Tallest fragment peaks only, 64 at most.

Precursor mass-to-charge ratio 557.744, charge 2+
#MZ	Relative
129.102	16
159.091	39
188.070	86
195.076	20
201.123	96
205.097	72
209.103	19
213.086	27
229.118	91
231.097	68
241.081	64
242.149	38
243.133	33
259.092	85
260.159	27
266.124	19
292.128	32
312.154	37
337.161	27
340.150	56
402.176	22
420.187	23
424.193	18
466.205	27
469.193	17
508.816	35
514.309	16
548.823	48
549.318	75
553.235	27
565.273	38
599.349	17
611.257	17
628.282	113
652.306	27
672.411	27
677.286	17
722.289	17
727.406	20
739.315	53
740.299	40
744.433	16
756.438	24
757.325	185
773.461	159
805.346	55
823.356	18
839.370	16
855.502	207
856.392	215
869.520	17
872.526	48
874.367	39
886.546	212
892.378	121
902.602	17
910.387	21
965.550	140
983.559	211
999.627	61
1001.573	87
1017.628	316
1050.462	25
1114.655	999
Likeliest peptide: EEVEAHQSW
How sure: confident
PTMs: none
Calculated monoisotopic mass: 1113.4727 Da
Intensity explained: 29%
Bonds covered: 6 of 8
From protein: Josephin-1 (JOSD1, Q15040)
Species: Homo sapiens
Neutral mass: 1113.473 Da
Order not fixed by the main ion series: A5-H6
Marked peaks:
y1+: 205.097
y2+: 292.128
y3+: 420.187
y5+: 628.282
y6+: 757.325
y7+: 856.392
b2+: 259.092
b7+: 823.356
b8+: 910.387
y3-H2O+: 402.176
y5-NH3+: 611.257
y6-H2O+: 739.315
y6-NH3+: 740.299
y7-NH3+: 839.370
b2-H2O+: 241.081
b3-H2O+: 340.150
b4-H2O+: 469.193
b6-H2O+: 677.286
b7-H2O+: 805.346
b8-H2O+: 892.378
a2+: 231.097
int(AHQ): 337.161
int(AHQS): 424.193
int(EAHQ): 466.205
imm(W): 159.091

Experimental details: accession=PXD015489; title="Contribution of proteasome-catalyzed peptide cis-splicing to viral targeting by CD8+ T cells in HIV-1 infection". Sample origin: Homo sapiens. Sample details: strain: C8166; material: T cell line cells; treatment: HIV-1 IIIB infection; extract: HLA class I-bound peptides (W6/32 immunoprecipitation). Data were acquired on peptides that had not been treated with a protease. Analysis was carried out on Orbitrap Fusion Lumos.